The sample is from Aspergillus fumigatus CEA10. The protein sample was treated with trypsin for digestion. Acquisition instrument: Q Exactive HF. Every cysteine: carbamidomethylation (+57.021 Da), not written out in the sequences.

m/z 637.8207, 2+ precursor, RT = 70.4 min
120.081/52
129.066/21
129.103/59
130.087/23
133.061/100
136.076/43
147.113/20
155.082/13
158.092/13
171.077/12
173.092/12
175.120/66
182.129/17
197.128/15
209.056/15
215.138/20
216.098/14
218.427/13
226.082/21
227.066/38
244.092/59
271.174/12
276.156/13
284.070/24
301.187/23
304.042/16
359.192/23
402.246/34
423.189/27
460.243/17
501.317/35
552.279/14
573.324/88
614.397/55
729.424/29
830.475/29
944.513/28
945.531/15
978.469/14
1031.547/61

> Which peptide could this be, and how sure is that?
DQSNTDLVNLR 99%

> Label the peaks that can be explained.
{"y1-NH3": 158.092, "y1": 175.120, "a2": 216.098, "b2-H2O": 226.082, "b2-NH3": 227.066, "b2": 244.092, "y2-NH3": 271.174, "y3": 402.246, "y4": 501.317, "y5": 614.397, "y6": 729.424, "y7": 830.475, "y8": 944.513, "y9": 1031.547}

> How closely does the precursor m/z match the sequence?
That is an error of +0.5 ppm, since the calculated m/z is 637.8204.

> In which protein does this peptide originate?
Pre-mRNA-splicing factor cwc22 (cwc22, Q4WKB9), residues 419 to 429.

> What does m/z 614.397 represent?
The identity of the m/z 614.397 peak is y5: the last 5 residues (LVNLR), charge 1+.